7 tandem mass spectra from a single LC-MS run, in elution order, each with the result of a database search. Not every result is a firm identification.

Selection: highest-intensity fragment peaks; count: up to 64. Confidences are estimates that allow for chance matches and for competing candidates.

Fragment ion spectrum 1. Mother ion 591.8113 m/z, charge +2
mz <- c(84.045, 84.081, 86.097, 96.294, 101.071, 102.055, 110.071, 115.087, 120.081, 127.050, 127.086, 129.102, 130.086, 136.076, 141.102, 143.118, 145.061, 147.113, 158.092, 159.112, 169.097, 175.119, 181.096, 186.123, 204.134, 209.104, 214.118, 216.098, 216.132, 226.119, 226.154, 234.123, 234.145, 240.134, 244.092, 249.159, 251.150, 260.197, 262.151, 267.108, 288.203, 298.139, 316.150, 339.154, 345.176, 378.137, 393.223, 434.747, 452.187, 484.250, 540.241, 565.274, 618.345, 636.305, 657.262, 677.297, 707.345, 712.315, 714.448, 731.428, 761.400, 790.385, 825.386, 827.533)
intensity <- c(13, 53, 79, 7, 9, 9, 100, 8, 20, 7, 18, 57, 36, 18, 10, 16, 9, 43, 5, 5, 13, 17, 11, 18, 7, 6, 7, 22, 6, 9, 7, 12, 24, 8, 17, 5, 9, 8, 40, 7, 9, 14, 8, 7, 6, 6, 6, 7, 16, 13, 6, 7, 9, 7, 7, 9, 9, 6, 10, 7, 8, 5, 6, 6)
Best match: [Carbamidomethyl]-DAAHLAALESK
Estimated confidence: 0.45
Next best: D[Carbamidomethyl]AAHLAALESK 0.15
Explained peaks (best match): 84.05 = imm E-H2O, 84.08 = imm K-NH3, 86.10 = imm L/I, 102.06 = imm E, 110.07 = imm H, 129.10 = y_1-H2O, 130.09 = y_1-NH3, 145.06 = a_1, 147.11 = y_1, 209.10 = internal AH, 216.10 = a_2, 216.13 = y_2-H2O, 234.15 = y_2, 244.09 = b_2, 251.15 = internal HL, 345.18 = y_3-H2O, 393.22 = internal AAHL, 434.75 = y_8²⁺, 452.19 = b_4, 565.27 = b_5, 618.35 = y_6, 636.31 = b_6, 707.35 = b_7, 731.43 = y_7

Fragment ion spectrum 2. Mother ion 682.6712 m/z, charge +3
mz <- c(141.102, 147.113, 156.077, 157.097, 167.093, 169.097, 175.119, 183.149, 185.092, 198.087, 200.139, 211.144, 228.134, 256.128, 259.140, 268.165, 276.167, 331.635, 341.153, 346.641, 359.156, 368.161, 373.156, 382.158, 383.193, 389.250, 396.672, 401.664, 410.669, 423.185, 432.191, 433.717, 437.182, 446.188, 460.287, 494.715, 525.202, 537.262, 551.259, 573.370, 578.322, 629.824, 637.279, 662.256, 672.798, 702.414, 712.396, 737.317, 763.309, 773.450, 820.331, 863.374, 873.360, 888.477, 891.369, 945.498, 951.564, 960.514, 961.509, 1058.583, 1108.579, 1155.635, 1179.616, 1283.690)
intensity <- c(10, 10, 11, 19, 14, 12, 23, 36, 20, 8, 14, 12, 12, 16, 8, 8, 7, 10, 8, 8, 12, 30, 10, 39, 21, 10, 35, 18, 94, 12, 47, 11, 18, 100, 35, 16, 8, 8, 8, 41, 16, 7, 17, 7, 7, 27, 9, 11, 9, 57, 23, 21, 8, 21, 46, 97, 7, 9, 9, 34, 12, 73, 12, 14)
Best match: [Carbamidomethyl]-AGTHDSHGAPLGDAEIALTR
Estimated confidence: 0.45
Next best: AGTH[Carbamidomethyl]DSHGAPLGDAEIALTR 0.15; AGTHDSH[Carbamidomethyl]GAPLGDAEIALTR 0.15
Explained peaks (best match): 141.10 = internal AP-CO, 169.10 = internal AP, 175.12 = y_1, 183.15 = internal PL-CO, 211.14 = internal PL, 259.14 = a_3, 268.17 = internal PLG, 276.17 = y_2, 373.16 = b_7-H2O²⁺, 382.16 = b_7²⁺, 383.19 = internal PLGD, 389.25 = y_3, 401.66 = b_8-H2O²⁺, 410.67 = b_8²⁺, 437.18 = b_9-H2O²⁺, 446.19 = b_9²⁺, 460.29 = y_4, 494.72 = b_10²⁺, 551.26 = b_11²⁺, 573.37 = y_5, 578.32 = y_11²⁺, 637.28 = b_13²⁺, 672.80 = b_14²⁺, 702.41 = y_6, 737.32 = b_15²⁺, 763.31 = b_7, 773.45 = y_7, 820.33 = b_8, 863.37 = a_9, 873.36 = b_9-H2O, 888.48 = y_8, 891.37 = b_9, 945.50 = y_9, 1058.58 = y_10, 1155.64 = y_11, 1283.69 = y_13

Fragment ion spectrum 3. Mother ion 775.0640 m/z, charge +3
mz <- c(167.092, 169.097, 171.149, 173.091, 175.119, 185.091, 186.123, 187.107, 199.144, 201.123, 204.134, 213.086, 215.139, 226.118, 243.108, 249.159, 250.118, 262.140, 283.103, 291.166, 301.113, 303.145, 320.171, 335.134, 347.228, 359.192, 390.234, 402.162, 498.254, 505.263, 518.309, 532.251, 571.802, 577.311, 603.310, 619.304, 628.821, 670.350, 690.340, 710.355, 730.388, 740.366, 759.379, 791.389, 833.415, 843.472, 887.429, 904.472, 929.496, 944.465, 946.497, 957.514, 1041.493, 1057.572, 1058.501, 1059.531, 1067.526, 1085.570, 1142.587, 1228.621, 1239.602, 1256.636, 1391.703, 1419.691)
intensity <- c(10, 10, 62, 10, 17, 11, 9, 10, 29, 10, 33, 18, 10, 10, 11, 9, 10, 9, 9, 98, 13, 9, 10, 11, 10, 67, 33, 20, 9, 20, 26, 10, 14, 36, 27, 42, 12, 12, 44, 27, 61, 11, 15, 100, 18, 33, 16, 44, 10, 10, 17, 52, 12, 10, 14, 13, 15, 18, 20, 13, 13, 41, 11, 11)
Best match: unknown

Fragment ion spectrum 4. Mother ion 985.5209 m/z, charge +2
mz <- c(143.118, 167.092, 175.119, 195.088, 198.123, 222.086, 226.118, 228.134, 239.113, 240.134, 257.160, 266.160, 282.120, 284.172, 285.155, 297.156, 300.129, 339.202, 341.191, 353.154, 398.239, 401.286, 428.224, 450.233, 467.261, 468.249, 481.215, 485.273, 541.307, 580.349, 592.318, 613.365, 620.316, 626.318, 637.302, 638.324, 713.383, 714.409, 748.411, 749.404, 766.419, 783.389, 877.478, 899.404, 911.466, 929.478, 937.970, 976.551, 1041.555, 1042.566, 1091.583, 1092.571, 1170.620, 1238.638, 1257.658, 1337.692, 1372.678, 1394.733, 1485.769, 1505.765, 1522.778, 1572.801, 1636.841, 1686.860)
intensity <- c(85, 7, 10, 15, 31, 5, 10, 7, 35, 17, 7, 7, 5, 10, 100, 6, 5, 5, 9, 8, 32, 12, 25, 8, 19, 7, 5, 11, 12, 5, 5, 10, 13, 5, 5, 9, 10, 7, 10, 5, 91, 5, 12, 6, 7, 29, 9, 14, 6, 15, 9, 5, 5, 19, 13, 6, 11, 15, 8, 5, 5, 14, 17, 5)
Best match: [Carbamidomethyl]-LNLSLDSQLYPQISGHK
Estimated confidence: 0.70
Explained peaks: 143.12 = a_1, 167.09 = internal GH-CO, 195.09 = internal GH, 198.12 = internal PQ-CO, 226.12 = internal PQ, 228.13 = internal NL, 257.16 = a_2, 266.16 = y_2-H2O, 282.12 = internal SGH, 284.17 = y_2, 285.16 = b_2, 339.20 = internal PQI, 341.19 = y_3, 398.24 = b_3, 428.22 = y_4, 467.26 = b_4-H2O, 468.25 = b_4-NH3, 485.27 = b_4, 541.31 = y_5, 580.35 = b_5-H2O, 620.32 = internal PQISGH, 713.38 = b_6, 748.41 = y_7-H2O, 766.42 = y_7, 783.39 = b_7-NH3, 911.47 = y_8-H2O, 929.48 = y_8, 1041.56 = b_9, 1042.57 = y_9, 1170.62 = y_10, 1257.66 = y_11, 1372.68 = y_12, 1485.77 = y_13, 1572.80 = y_14, 1686.86 = b_15

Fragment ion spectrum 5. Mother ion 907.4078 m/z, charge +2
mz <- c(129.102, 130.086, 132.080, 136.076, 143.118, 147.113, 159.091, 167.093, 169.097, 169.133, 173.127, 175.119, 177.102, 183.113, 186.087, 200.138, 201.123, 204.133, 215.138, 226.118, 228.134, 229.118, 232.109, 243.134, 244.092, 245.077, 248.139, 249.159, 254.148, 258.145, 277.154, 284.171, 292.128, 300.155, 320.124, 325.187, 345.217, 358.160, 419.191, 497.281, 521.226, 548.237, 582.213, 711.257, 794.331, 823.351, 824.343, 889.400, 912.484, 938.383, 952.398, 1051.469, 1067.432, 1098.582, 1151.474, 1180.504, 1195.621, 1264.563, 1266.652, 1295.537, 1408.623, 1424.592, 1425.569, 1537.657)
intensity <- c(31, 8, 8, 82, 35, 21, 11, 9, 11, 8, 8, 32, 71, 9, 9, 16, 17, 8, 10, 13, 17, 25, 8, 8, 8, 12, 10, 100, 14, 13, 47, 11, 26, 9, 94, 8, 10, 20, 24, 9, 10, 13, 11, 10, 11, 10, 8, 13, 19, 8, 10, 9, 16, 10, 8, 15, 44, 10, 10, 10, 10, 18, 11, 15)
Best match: YIIDELDQIC[Glutathione]QR
Estimated confidence: 0.85
Molecular formula: C75H120N20O28S2
Explained peaks: 136.08 = imm Y, 175.12 = y_1, 249.16 = a_2, 277.15 = b_2, 358.16 = internal IDE, 711.26 = y_3, 824.34 = y_4, 952.40 = y_5, 1067.43 = y_6, 1180.50 = y_7, 1424.59 = y_9, 1537.66 = y_10

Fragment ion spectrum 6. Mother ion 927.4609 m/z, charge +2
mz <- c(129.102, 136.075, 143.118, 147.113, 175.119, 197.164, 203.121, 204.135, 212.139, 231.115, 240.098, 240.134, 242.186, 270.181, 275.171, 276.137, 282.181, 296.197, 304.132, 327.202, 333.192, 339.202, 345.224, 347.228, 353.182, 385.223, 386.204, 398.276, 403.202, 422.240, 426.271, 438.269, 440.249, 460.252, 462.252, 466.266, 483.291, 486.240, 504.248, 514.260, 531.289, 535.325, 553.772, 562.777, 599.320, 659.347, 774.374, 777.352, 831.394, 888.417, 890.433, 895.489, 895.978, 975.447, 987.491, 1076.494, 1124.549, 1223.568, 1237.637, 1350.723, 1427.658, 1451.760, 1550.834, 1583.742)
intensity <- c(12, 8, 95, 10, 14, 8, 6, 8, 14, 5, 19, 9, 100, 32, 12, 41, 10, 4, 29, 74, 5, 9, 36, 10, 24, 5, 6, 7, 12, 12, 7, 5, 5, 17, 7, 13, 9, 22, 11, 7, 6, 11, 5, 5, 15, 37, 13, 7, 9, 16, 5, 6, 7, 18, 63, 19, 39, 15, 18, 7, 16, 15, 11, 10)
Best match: [Carbamidomethyl]-VLGANFDGSKNGVFTDR
Estimated confidence: 0.25
Explained peaks: 129.10 = a_1, 175.12 = y_1, 242.19 = a_2, 270.18 = b_2, 327.20 = b_3, 659.35 = b_6, 774.37 = b_7, 831.39 = b_8

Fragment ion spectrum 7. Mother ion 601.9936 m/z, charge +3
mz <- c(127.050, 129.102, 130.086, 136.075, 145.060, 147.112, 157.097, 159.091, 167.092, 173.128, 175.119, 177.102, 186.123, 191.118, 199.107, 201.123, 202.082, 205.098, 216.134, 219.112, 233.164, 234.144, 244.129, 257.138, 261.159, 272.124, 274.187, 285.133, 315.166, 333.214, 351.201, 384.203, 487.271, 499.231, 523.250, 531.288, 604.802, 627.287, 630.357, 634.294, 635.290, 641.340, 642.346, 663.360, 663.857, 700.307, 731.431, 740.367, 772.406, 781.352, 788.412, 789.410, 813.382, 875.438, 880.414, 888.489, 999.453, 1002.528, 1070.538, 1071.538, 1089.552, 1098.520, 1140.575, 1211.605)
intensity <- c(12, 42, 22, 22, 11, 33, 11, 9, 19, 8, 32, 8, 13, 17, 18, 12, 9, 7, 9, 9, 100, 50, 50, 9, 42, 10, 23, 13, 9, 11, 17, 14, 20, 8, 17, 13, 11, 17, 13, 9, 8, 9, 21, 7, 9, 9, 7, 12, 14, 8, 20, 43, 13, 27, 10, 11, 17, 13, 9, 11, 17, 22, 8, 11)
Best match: FLAFGETH[Carbamidomethyl]LADVLVSK
Estimated confidence: 0.35
Explained peaks: 129.10 = y_1-H2O, 130.09 = y_1-NH3, 147.11 = y_1, 216.13 = y_2-H2O, 233.16 = a_2, 234.14 = y_2, 261.16 = b_2, 333.21 = y_3, 663.36 = y_12²⁺, 663.86 = y_12²⁺ isotope, 731.43 = y_7, 772.41 = y_14²⁺

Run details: The sample under study is from Escherichia coli. Enzyme: trypsin. These are HCD spectra acquired on Q Exactive.